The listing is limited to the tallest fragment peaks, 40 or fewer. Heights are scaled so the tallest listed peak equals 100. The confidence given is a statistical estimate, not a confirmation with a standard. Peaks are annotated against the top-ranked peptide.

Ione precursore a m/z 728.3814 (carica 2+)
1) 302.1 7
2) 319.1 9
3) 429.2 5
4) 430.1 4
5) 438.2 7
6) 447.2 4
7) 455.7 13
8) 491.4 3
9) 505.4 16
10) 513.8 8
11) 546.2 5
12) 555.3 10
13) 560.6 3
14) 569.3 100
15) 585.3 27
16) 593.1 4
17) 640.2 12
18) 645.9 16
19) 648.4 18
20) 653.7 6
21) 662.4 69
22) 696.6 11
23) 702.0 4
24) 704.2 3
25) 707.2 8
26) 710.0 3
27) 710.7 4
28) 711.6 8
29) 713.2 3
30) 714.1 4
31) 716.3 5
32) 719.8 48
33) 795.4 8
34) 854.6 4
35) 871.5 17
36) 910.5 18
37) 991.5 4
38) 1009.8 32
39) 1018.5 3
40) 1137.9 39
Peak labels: 319.1 = y2, 447.2 = y3, 546.2 = y4, 871.5 = y7, 1018.5 = y8, 438.2 = b2, 585.3 = b3, 795.4 = b5, 910.5 = b6, 455.7 = b6²⁺, 505.4 = b7²⁺, 662.4 = b9²⁺, 302.1 = y2-NH3, 429.2 = y3-H2O, 991.5 = b7-H2O, 569.3 = b8²⁺ or y9-H2O²⁺, 719.8 = p-H2O²⁺
Peptide call: [TMT6plex]-AHFPLDVQWN
Estimated probability: 99%
Mass error: -1.8 ppm | Explained intensity: 63% | Bond coverage: 7 of 9 | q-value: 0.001 | From protein: Lysosomal alpha-glucosidase (GAA, P10253) | Observed mass: 1454.748 Da | Cleavage: one end was not made by the enzyme | Order taken from the database: A1-H2, P4-L5

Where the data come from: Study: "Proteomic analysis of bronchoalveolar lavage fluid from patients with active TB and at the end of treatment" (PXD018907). The sample is from Homo sapiens. Conditions of this sample: material: bronchoalveolar lavage fluid supernatant; mixed groups: active TB pretreatment and end of treatment in one TMT set; extract: albumin and IgG depleted, C18 StageTip fractionated peptides; fraction: fraction 6. The proteins were cleaved with trypsin. Mass spectrometer Orbitrap Fusion Lumos, fragmentation CID. Low-resolution MS/MS; allow 0.5 m/z on fragment masses.